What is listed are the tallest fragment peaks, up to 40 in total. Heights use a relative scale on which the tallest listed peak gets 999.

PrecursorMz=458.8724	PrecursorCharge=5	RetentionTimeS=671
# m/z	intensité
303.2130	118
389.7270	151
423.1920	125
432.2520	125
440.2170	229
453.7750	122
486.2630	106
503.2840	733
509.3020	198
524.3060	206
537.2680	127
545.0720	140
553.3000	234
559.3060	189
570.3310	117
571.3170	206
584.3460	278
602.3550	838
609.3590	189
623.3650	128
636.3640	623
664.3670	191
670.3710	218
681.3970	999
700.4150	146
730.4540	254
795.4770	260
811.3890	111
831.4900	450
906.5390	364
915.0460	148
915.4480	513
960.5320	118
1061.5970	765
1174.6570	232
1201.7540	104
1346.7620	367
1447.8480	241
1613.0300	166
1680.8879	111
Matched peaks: y2 +KR at 303.21; y3 +E at 432.25; y4 +A at 503.28; y5 +V at 602.36; y6 +K at 730.45; y7 +T at 831.49; y8 +E at 960.53; y9 +T at 1061.60; y10 +I at 1174.66; y11++ +P at 636.36; y12++ +K at 700.42; y17+++ at 670.37; b5 at 553.30; y4-NH3 at 486.26; y5-H2O at 584.35; int. PARD at 440.22; int. PARDLK at 681.40
Sequence: LPARDLKPKPITETKVAEKR
Match probability: 98%
Lower-ranked matches: none found
Elemental formula: C102H180N30O29 | Theoretical neutral mass: 2289.3532 Da | Mass error: -12.0 ppm | Neutral mass: 2289.326 Da

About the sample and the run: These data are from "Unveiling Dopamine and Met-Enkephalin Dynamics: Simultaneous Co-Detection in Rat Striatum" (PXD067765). In terms of species, the sample is from Rattus norvegicus. Recorded for this sample: material: striatal slice releasate; extract: C18 microbead capture. No protease was used to prepare these peptides. The mass spectrometer was timsTOF Pro 2.